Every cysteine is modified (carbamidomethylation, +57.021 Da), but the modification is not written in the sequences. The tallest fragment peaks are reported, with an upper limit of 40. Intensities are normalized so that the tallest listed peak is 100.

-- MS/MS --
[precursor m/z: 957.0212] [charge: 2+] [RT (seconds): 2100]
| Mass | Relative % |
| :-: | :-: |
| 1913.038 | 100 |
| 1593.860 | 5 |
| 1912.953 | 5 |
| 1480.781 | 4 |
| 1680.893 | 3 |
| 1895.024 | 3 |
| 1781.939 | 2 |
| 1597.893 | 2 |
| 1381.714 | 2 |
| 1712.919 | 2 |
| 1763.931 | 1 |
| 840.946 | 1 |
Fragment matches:
1597.89	y14
1712.92	y15 +D
1381.71	b12
1480.78	b13 +V
1593.86	b14 +I
1680.89	b15 +S
840.95	b15 2+
1781.94	b16 +T
1763.93	b16-H2O
1913.04	parent
Proposed sequence: SLDQSTQDLHKKVISTL, 90%
PTMs: none
Formula: C82H141N23O29
Monoisotopic mass: 1912.0266 Da
Explained intensity: 94%
Neutral mass: 1912.028 Da
Order taken from the database: S1-L2, Q4-K12

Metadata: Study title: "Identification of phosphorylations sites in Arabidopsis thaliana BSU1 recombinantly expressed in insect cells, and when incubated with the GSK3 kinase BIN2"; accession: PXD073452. Organism of origin: Arabidopsis thaliana. Digest: chymotrypsin.